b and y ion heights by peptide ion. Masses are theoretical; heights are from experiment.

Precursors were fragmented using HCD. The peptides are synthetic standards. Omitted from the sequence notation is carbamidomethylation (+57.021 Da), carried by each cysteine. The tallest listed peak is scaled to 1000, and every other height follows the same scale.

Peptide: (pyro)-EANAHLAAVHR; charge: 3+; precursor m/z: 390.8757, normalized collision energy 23
156.593 ... 190 <y(2)++>
175.119 ... 210 <y(1)>
183.076 ... 190 <b(2)>
206.127 ... 280 <y(3)++>
241.645 ... 220 <y(4)++>
277.164 ... 100 <y(5)++>
297.119 ... 320 <b(3)>
309.653 ... 30 <b(6)++>
312.178 ... 1000 <y(2)>
333.706 ... 150 <y(6)++>
345.172 ... 130 <b(7)++>
368.156 ... 40 <b(4)>
380.690 ... 30 <b(8)++>
402.235 ... 640 <y(7)++>
411.246 ... 600 <y(3)>
437.754 ... 460 <y(8)++>
482.283 ... 690 <y(4)>
494.775 ... 500 <y(9)++>
498.754 ... 20 <b(10)++>
505.215 ... 370 <b(5)>
530.294 ... 70 <y(10)++>
553.320 ... 310 <y(5)>
618.299 ... 480 <b(6)>
666.405 ... 180 <y(6)>
689.337 ... 380 <b(7)>
760.374 ... 500 <b(8)>
803.464 ... 10 <y(7)>
859.442 ... 50 <b(9)>

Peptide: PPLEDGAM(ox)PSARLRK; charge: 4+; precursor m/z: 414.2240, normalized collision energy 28
244.161 ... 20 <y(6)+++>
276.512 ... 30 <y(7)+++>
308.197 ... 30 <b(3)>
325.524 ... 10 <y(8)+++>
365.738 ... 20 <y(6)++>
414.264 ... 1000 <y(7)++>
437.239 ... 60 <b(4)>
487.782 ... 210 <y(8)++>
523.300 ... 20 <y(9)++>
551.811 ... 20 <y(10)++>
552.266 ... 40 <b(5)>
609.288 ... 110 <b(6)>
680.325 ... 170 <b(7)>

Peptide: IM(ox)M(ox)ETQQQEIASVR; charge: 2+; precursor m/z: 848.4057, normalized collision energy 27
175.119 ... 280 <y(1)>
261.127 ... 530 <b(2)>
274.187 ... 190 <y(2)>
361.219 ... 700 <y(3)>
408.162 ... 250 <b(3)>
432.257 ... 1000 <y(4)>
537.205 ... 320 <b(4)>
545.341 ... 410 <y(5)>
580.307 ... 10 <y(10)++>
638.252 ... 130 <b(5)>
674.383 ... 400 <y(6)>
718.346 ... 300 <y(12)++>
766.311 ... 150 <b(6)>
791.864 ... 390 <y(13)++>
802.442 ... 570 <y(7)>
894.370 ... 140 <b(7)>
930.500 ... 610 <y(8)>
1022.428 ... 100 <b(8)>
1058.559 ... 560 <y(9)>
1151.471 ... 130 <b(9)>
1159.607 ... 660 <y(10)>
1264.555 ... 100 <b(10)>
1288.649 ... 360 <y(11)>
1335.592 ... 70 <b(11)>
1422.624 ... 20 <b(12)>
1435.685 ... 560 <y(12)>
1521.692 ... 20 <b(13)>

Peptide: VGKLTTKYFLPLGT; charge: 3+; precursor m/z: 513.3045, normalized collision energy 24
120.066 ... 560 <y(1)>
157.097 ... 36 <b(2)>
177.087 ... 667 <y(2)>
285.192 ... 71 <b(3)>
290.171 ... 12 <y(3)>
364.737 ... 95 <b(7)++>
387.224 ... 238 <y(4)>
398.276 ... 107 <b(4)>
446.269 ... 119 <b(8)++>
499.324 ... 95 <b(5)>
500.308 ... 83 <y(5)>
519.803 ... 131 <b(9)++>
520.295 ... 71 <y(9)++>
576.345 ... 976 <b(10)++>
600.372 ... 107 <b(6)>
624.871 ... 714 <b(11)++>
681.413 ... 1000 <b(12)++>
709.924 ... 405 <b(13)++>
719.919 ... 24 <y(13)++>
728.466 ... 95 <b(7)>
891.530 ... 24 <b(8)>
1038.598 ... 24 <b(9)>
1151.682 ... 107 <b(10)>

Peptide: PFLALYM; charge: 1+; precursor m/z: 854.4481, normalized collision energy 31
245.128 ... 620 <b(2)>
313.122 ... 120 <y(2)>
358.213 ... 760 <b(3)>
426.206 ... 20 <y(3)>
429.250 ... 1000 <b(4)>
542.334 ... 280 <b(5)>
705.397 ... 60 <b(6)>

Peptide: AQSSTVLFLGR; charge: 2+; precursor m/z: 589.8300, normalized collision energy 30
175.119 ... 30 <y(1)>
200.103 ... 750 <b(2)>
232.140 ... 140 <y(2)>
287.135 ... 150 <b(3)>
345.224 ... 150 <y(3)>
492.293 ... 280 <y(4)>
554.311 ... 30 <y(10)++>
574.283 ... 10 <b(6)>
605.377 ... 400 <y(5)>
704.445 ... 210 <y(6)>
805.493 ... 190 <y(7)>
892.525 ... 250 <y(8)>
979.557 ... 1000 <y(9)>

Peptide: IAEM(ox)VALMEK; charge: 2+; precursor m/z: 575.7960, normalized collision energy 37
147.113 ... 460 <y(1)>
185.128 ... 1000 <b(2)>
276.155 ... 520 <y(2)>
296.162 ... 20 <y(5)++>
314.171 ... 270 <b(3)>
407.196 ... 940 <y(3)>
419.214 ... 80 <y(7)++>
461.206 ... 120 <b(4)>
520.280 ... 730 <y(4)>
560.275 ... 110 <b(5)>
591.317 ... 1000 <y(5)>
631.312 ... 150 <b(6)>
690.385 ... 710 <y(6)>
837.421 ... 230 <y(7)>
966.463 ... 140 <y(8)>
1037.501 ... 220 <y(9)>

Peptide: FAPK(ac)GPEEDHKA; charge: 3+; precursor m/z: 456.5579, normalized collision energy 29
178.108 ... 20 <y(3)++>
218.150 ... 150 <y(2)>
219.113 ... 330 <b(2)>
235.622 ... 40 <y(4)++>
355.209 ... 220 <y(3)>
413.190 ... 20 <y(7)++>
441.701 ... 40 <y(8)++>
470.236 ... 50 <y(4)>
486.271 ... 10 <b(4)>
526.754 ... 110 <y(9)++>
543.293 ... 70 <b(5)>
575.280 ... 1000 <y(10)++>
599.278 ... 70 <y(5)>
610.799 ... 70 <y(11)++>
728.321 ... 20 <y(6)>
825.374 ... 70 <y(7)>
882.395 ... 300 <y(8)>
1052.501 ... 80 <y(9)>

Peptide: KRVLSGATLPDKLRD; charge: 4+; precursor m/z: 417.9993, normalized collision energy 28
249.182 ... 67 <b(4)++>
266.166 ... 133 <y(4)++>
290.146 ... 33 <y(2)>
356.727 ... 67 <b(7)++>
372.206 ... 1000 <y(6)++>
391.547 ... 100 <y(11)+++>
403.230 ... 333 <y(3)>
407.251 ... 333 <b(8)++>
428.748 ... 167 <y(7)++>
429.242 ... 67 <y(12)+++>
463.793 ... 233 <b(9)++>
479.272 ... 267 <y(8)++>
497.356 ... 67 <b(4)>
514.298 ... 167 <y(14)+++>
514.790 ... 233 <y(9)++>
531.325 ... 267 <y(4)>
543.301 ... 600 <y(10)++>
569.833 ... 67 <b(11)++>
586.817 ... 700 <y(11)++>
646.352 ... 267 <y(5)>
712.446 ... 33 <b(7)>
743.405 ... 667 <y(6)>
813.494 ... 100 <b(8)>

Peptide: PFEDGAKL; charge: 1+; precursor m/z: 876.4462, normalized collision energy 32
245.128 ... 740 <b(2)>
260.197 ... 560 <y(2)>
374.171 ... 780 <b(3)>
388.255 ... 710 <y(4)>
489.198 ... 1000 <b(4)>
503.282 ... 500 <y(5)>
546.219 ... 350 <b(5)>
617.257 ... 600 <b(6)>
632.325 ... 370 <y(6)>
745.352 ... 710 <b(7)>
779.393 ... 240 <y(7)>

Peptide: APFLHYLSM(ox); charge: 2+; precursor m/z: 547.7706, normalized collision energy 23
166.053 ... 490 <y(1)>
169.097 ... 170 <b(2)>
253.085 ... 810 <y(2)>
316.166 ... 80 <b(3)>
366.169 ... 90 <y(3)>
421.732 ... 30 <b(7)++>
429.250 ... 50 <b(4)>
463.726 ... 130 <y(7)++>
465.248 ... 40 <b(8)++>
512.252 ... 1000 <y(8)++>
529.233 ... 130 <y(4)>
566.309 ... 160 <b(5)>
666.292 ... 120 <y(5)>
729.372 ... 140 <b(6)>
779.376 ... 110 <y(6)>
842.456 ... 700 <b(7)>
926.444 ... 420 <y(7)>
929.488 ... 370 <b(8)>
1023.497 ... 50 <y(8)>

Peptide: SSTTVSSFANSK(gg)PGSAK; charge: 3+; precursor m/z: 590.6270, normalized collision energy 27
147.113 ... 60 <y(1)>
175.071 ... 230 <b(2)>
218.150 ... 40 <y(2)>
276.119 ... 20 <b(3)>
305.182 ... 20 <y(3)>
351.201 ... 20 <y(6)++>
362.203 ... 30 <y(4)>
377.167 ... 40 <b(4)>
394.717 ... 70 <y(7)++>
451.738 ... 100 <y(8)++>
459.256 ... 1000 <y(5)>
476.235 ... 40 <b(5)>
487.257 ... 80 <y(9)++>
560.791 ... 120 <y(10)++>
563.267 ... 20 <b(6)>
604.307 ... 170 <y(11)++>
647.823 ... 680 <y(12)++>
697.357 ... 560 <y(13)++>
701.394 ... 180 <y(6)>
747.881 ... 400 <y(14)++>
788.426 ... 210 <y(7)>
798.405 ... 260 <y(15)++>
841.921 ... 40 <y(16)++>
902.469 ... 310 <y(8)>
973.506 ... 270 <y(9)>
1120.575 ... 80 <y(10)>
1207.607 ... 60 <y(11)>
1294.639 ... 110 <y(12)>